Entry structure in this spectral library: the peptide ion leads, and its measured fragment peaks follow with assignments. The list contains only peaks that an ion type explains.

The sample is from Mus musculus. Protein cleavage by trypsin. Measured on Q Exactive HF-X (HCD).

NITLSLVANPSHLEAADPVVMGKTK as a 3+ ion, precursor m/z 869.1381
186.123/8 "internal-GK"
200.139/57 "a2"
212.103/12 "internal-NP"
228.134/34 "b2"
311.171/34 "b3-H2O"
329.181/13 "b3"
424.257/11 "b4-H2O"
564.315/9 "y5"
615.345/100 "b12-H2O 2+"
663.375/9 "y6"
840.435/17 "y16 2+"
841.505/13 "y8-H2O"
859.511/41 "y8"
897.457/9 "y17 2+"
932.981/20 "y18 2+"
974.519/7 "y9"
982.527/61 "y19 2+"
1039.052/14 "y20 2+"
1045.551/8 "y10"
1082.570/34 "y21 2+"
1116.589/8 "y11"
1139.132/15 "y22 2+"
1189.647/31 "y23 2+"
1245.642/9 "y12"
1246.636/10 "y12 isotope"
1679.845/8 "y16"
Est. probability: 99%

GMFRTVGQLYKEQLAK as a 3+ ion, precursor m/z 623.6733
129.102/100 "y1-H2O"
130.086/29 "y1-NH3"
136.075/42 "immonium Y"
147.113/47 "y1"
161.074/14 "a2"
200.139/64 "y2-H2O"
218.151/29 "y2"
440.247/18 "y7 2+"
570.325/14 "y5-H2O"
588.333/32 "y5"
692.357/22 "b6"
716.432/43 "y6"
749.367/27 "b7"
769.896/25 "b13 2+"
849.435/11 "a8"
877.432/78 "b8"
879.492/52 "y7"
962.524/25 "a9"
990.517/46 "b9"
1153.586/30 "b10"
Est. probability: 99%